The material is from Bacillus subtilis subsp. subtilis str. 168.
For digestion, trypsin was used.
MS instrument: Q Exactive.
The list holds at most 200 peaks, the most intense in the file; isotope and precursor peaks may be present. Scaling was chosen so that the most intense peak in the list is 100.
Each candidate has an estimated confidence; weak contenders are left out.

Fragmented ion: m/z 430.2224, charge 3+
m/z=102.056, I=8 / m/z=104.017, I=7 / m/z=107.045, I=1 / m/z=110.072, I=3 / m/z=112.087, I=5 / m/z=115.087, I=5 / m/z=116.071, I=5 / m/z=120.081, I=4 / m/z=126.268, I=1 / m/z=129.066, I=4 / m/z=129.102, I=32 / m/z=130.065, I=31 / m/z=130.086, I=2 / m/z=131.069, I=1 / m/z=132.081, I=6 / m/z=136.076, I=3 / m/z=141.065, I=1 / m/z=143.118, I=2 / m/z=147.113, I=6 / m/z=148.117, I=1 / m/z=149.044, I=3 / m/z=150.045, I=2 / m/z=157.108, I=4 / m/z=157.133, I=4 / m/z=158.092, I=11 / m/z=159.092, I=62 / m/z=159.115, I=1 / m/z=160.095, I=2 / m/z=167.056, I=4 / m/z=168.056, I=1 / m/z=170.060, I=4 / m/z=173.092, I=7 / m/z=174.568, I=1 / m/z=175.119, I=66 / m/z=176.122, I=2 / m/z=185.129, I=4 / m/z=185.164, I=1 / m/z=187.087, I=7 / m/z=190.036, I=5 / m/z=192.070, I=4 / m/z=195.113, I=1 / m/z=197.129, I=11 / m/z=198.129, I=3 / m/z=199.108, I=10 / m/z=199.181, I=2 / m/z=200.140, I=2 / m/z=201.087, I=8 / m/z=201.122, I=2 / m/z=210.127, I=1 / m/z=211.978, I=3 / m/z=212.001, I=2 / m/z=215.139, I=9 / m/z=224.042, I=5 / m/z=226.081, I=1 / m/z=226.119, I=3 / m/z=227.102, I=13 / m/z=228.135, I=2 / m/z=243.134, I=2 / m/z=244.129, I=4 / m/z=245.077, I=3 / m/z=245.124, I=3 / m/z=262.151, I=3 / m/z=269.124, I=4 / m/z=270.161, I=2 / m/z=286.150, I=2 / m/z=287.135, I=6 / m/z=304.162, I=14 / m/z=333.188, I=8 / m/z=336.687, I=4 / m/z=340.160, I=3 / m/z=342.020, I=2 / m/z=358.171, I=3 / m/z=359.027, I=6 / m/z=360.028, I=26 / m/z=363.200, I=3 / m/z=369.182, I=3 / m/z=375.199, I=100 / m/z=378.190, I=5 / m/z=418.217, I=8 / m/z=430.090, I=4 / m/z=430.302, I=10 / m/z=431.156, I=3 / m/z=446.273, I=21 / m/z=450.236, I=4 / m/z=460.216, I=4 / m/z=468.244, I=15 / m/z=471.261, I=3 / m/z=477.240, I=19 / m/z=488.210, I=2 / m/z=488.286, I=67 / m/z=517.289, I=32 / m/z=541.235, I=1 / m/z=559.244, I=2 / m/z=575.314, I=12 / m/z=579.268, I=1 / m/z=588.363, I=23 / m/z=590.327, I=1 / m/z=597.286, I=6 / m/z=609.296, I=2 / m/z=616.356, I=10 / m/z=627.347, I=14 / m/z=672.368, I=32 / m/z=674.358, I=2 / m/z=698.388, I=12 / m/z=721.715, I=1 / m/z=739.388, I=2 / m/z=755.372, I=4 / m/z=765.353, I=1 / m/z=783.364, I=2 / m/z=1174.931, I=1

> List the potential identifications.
{"ELKDEWLAER": "99%"}

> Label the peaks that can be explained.
175.119: y1 +R, 304.162: y2 +E, 375.199: y3 +A, 488.286: y4 +L, 674.358: y5 +W, 243.134: b2 +EL, 157.108: y1-H2O, 158.092: y1-NH3, 286.150: y2-H2O, 287.135: y2-NH3, 358.171: y3-NH3, 471.261: y4-NH3, 468.244: b4-H2O, 597.286: b5-H2O, 783.364: b6-H2O, 102.056: a1, 215.139: a2, 157.133: internal LA-CO, 173.092: internal AE-CO, 185.129: internal LA, 201.087: internal AE, 244.129: internal KD, 245.077: internal DE, 431.156: internal DEW, 112.087: immonium R-NH3, 159.092: immonium W, 160.095: immonium W M+1, 176.122: y1 M+1

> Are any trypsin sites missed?
The chain stayed uncut after K3, which makes 1.